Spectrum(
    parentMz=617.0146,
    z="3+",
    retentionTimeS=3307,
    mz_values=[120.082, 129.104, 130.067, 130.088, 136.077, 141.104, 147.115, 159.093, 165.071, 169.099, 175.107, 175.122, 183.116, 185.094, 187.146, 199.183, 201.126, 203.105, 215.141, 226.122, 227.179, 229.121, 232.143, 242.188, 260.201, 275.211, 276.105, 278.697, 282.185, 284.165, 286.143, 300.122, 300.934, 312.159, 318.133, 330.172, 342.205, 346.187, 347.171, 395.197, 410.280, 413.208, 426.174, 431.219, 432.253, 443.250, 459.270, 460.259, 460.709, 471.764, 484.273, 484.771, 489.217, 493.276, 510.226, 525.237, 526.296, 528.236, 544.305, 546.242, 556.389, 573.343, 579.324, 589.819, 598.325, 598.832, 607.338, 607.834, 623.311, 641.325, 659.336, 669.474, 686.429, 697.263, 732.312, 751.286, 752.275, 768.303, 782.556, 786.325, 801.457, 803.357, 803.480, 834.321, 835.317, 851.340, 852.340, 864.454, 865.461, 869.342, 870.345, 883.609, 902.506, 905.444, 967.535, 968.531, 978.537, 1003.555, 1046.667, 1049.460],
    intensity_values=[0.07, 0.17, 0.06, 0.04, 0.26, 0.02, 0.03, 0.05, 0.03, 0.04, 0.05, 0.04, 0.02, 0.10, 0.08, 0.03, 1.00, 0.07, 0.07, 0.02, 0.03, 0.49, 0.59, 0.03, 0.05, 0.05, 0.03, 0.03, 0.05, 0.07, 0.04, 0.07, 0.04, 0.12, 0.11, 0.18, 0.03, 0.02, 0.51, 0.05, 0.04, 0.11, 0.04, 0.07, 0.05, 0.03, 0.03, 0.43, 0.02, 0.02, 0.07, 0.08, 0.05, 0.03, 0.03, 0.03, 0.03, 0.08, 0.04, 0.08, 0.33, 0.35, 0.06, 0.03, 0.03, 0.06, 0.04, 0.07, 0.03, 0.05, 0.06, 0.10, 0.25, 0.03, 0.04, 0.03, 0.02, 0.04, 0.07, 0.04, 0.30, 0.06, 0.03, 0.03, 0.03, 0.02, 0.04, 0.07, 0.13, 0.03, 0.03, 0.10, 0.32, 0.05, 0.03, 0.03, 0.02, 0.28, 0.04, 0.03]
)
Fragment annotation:
ion	m/z
y1 +K	147.115
y2 +K	275.211
y5 +PAI	556.389
y5²⁺	278.697
y6 +I	669.474
y7 +L	782.556
y8 +T	883.609
y9 +Y	1046.667
b2 +M(+15.99)Q	276.105
b4 +NV	489.217
b5 +G	546.242
b6 +W	732.312
b7 +A	803.357
y1-H2O	129.104
y1-NH3	130.088
b5-H2O	528.236
b7-NH3	786.325
b9-H2O	1049.460
immonium Y	136.077
immonium W	159.093
Candidate peptides: {"M(+15.99)QNVGWAYTLIPAIKK": 0.90}
PTMs: oxidation on M1
Monoisotopic mass: 1847.9968 Da
Precursor error: +13.6 ppm
Share of listed intensity explained: 17%
Bonds covered: 11 of 15
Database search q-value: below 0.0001
Neutral mass: 1848.022 Da
Residues the ladder does not order: M1-Q2, N3-V4, P12-I14
Probably mixed in: DLTTDLLINGR [z=2] - y1 175.122, b2 229.121, y2 232.143, b3 330.172, y3 346.187, b4 431.219, y4 459.270, b6 659.336

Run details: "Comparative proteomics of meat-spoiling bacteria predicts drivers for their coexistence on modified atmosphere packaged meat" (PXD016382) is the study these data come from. Proteins were proteolysed with trypsin. The instrument in this experiment was Q Exactive HF-X; ions were fragmented by HCD.